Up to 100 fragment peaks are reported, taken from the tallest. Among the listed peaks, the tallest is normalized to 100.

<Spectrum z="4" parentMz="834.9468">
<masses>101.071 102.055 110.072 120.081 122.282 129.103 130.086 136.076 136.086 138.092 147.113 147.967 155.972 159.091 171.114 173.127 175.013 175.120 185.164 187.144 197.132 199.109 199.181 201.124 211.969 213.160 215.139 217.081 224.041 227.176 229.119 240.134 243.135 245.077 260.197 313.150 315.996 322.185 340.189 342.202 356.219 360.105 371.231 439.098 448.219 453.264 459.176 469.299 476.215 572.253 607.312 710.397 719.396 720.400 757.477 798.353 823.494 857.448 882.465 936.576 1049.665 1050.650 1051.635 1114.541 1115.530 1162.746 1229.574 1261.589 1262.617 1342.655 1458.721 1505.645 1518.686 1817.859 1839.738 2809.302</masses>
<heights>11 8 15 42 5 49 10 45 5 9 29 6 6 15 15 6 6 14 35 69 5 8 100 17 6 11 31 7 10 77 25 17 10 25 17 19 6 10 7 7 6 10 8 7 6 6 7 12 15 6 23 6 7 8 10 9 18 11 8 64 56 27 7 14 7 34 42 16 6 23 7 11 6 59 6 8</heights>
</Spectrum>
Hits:
1. LLLEKPEILLLDEPTNYLDEQHIEW(diox)LK - 85%
Mods: dioxidation on W25; Elemental formula: C154H242N34O48; Cleavages seen: 15 of 26; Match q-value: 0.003; Protein: Uncharacterized ABC transporter ATP-binding protein YfmM (yfmM, O34512); Location: 176-202; Taxon: Bacillus subtilis; Measured neutral mass: 3335.758 Da; Order taken from the database: L3-E4, K5-E7, L11-E13, P14-Y17, E20-Q21, E24-W25
Peak annotations:
101.071	imm(Q)
102.055	imm(E)
110.072	imm(H)
129.103	y1-H2O
130.086	y1-NH3
136.076	imm(Y)
147.113	y1
159.091	imm(W)
171.114	int. PT-CO
199.109	int. PT
199.181	a2
201.124	int. LD-CO
215.139	int. LE-CO
217.081	int. DE-CO
227.176	b2
229.119	int. LD
243.135	int. LE
245.077	int. DE
260.197	y2
313.150	int. PTN
340.189	int. PEI
342.202	int. LLD
356.219	int. LLE
371.231	int. LEK
448.219	y10^3
469.299	b4
476.215	int. PTNY
607.312	y4
720.400	y5
823.494	b7
857.448	y6
936.576	b8
1049.665	b9
1114.541	y8
1162.746	b10
1229.574	y9
1342.655	y10
1817.859	y14

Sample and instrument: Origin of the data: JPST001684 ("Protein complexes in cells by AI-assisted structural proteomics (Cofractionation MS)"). The biological material was derived from Bacillus subtilis subsp. subtilis str. 168. Conditions of this sample: strain: 168. Protein cleavage by trypsin. The instrument in this experiment was Q Exactive.